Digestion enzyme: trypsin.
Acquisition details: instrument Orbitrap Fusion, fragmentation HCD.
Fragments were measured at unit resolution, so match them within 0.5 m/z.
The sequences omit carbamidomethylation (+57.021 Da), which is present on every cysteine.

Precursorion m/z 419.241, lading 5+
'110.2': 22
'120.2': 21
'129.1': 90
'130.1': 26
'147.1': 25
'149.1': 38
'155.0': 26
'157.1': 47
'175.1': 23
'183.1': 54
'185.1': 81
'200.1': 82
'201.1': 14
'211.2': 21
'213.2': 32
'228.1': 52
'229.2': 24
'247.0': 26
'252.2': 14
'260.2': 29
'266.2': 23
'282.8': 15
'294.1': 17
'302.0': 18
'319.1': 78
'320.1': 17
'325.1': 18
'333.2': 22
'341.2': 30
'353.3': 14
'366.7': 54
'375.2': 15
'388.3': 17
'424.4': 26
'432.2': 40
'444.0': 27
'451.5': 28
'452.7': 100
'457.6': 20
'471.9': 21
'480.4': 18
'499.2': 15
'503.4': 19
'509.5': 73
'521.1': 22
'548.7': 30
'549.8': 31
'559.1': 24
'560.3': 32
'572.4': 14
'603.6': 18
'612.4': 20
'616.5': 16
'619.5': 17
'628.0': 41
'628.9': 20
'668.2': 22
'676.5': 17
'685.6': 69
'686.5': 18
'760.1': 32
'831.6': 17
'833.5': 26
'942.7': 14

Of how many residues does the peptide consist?
19 residues in total.

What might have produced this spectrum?
LNLPTALDSAHQSKLDKLK (prob. 0.99)

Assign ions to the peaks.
{"immonium H": 110.2, "y1-H2O": 129.1, "y1": 147.1, "a2": 200.1, "b2": 228.1, "y4++": 252.2, "y2": 260.2, "b3": 341.2, "y3": 388.3, "y8++": 480.4, "y4": 503.4, "y9++": 548.7, "y5 or y17-H2O+++": 616.5, "y11++": 628.0, "y12++": 685.6, "y7": 831.6}

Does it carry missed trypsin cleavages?
Missed cleavages: 2; C-terminal to K14 and K17.

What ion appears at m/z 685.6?
The m/z 685.6 peak is y12++, meaning the last 12 residues (DSAHQSKLDKLK), charge 2+.

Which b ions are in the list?
b2 and b3.

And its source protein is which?
DUF305 domain-containing protein (BK022_13360, A0A1S1P4R1), residues 100 to 118.